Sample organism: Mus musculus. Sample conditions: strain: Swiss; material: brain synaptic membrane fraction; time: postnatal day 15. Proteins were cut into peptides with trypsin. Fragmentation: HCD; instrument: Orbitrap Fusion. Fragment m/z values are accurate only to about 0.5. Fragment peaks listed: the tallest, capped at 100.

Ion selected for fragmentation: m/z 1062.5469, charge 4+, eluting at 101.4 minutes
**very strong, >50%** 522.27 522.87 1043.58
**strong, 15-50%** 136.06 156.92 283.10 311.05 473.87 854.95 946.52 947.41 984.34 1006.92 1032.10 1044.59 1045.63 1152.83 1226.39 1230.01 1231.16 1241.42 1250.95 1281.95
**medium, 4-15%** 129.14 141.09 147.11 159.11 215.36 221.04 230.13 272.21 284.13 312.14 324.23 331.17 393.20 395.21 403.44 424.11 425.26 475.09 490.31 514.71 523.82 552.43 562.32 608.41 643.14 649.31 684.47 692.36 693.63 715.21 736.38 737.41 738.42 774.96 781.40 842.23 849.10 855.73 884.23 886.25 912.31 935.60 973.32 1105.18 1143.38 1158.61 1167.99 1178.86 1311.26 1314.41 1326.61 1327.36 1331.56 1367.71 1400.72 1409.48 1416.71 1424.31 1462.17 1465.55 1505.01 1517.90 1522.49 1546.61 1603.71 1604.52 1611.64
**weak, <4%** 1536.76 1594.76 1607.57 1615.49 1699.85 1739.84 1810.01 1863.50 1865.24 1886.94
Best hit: YFLQTTTPLDYEKVKDYTIEIVAVDSGNPPLSSTNSLK
Assignment confidence: high
Modifications: none
Calculated monoisotopic mass: 4246.1573 Da
Explained intensity: 38%
Protein: Protocadherin 1 (Pcdh1, F7BJK1)
Organism: Mus musculus
Residues whose order the peaks leave open: Y1-F2, T5-D16, Y17-I21, A23-V24, D25-N28, P30-L31, T34-L37
Marked peaks: 147.11 [y1 +K] | 562.32 [y5] | 649.31 [y6 +S] | 736.38 [y7 +S] | 946.52 [y9 +PL] | 473.87 [y9++] | 1043.58 [y10 +P] | 522.27 [y10++] | 1416.71 [y14] | 1152.83 [y22++] | 311.05 [b2 +YF] | 424.11 [b3 +L] | 552.43 [b4 +Q] | 1281.95 [b21++] | 854.95 [b21+++] | 1331.56 [b22++ +V] | 1367.71 [b37+++] | 129.14 [y1-H2O] | 1326.61 [b11-NH3] | 1536.76 [b27-H2O++] | 283.10 [a2] | 136.06 [imm(Y)] | 1044.59 [y10 M+1]